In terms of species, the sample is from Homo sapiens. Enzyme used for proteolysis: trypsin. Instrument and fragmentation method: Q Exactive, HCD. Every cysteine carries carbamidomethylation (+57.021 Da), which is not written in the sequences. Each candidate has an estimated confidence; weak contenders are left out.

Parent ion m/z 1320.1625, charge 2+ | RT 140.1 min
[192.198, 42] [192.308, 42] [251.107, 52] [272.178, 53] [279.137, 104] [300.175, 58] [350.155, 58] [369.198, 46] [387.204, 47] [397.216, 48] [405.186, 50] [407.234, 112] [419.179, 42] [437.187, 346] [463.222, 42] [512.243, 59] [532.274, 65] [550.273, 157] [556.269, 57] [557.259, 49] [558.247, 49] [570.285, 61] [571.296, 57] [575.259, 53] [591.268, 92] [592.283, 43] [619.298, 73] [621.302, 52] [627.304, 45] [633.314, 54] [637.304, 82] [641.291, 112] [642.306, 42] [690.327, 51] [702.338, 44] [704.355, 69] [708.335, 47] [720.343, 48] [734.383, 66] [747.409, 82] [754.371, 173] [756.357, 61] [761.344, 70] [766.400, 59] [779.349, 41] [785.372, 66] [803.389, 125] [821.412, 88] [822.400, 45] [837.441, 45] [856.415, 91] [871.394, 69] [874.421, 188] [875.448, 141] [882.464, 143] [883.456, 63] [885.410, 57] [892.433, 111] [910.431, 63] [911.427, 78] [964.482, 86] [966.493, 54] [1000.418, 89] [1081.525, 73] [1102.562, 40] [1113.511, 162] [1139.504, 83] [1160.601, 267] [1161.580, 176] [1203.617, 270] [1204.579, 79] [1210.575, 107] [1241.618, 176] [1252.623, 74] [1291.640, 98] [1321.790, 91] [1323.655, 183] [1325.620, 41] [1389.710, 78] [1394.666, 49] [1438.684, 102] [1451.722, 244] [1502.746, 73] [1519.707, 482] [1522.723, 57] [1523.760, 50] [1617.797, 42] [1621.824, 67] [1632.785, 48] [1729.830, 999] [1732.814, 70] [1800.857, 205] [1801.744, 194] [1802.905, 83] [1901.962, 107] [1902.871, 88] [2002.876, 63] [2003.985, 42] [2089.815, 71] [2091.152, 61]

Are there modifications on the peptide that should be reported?
No.

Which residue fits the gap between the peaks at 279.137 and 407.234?
Gap 128.097: lysine (K), residue mass 128.095.

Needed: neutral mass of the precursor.
Multiplying (m/z − 1.00728) by 2 gives a neutral mass of 2638.310 Da.

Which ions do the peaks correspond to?
251.107 -> b2; 279.137 -> y2; 369.198 -> int WLS-H2O; 387.204 -> int WLS; 397.216 -> int PVAE; 407.234 -> y3; 419.179 -> b3-H2O; 437.187 -> b3; 512.243 -> int PVAED; 550.273 -> b4; 556.269 -> int PMMPV; 570.285 -> int PLPMM; 619.298 -> b5-H2O; 627.304 -> int PMMPVA; 637.304 -> b5; 720.343 -> b6-H2O; 892.433 -> b8-H2O; 910.431 -> b8; 964.482 -> y8; 1102.562 -> b10-H2O; 1160.601 -> y10; 1291.640 -> y11; 1901.962 -> y17

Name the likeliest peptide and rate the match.
SYWLSTTAPLPMMPVAEDEIKPY, confident, 99%

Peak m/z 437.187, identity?
m/z 437.187, ion b3, the first 3 residues (SYW), charge 1+.

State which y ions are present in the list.
y2, y3, y8, y10, y11 and y17.

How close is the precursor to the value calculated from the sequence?
The error is +15.4 ppm relative to the theoretical m/z of 1320.1422.

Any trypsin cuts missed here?
No missed sites.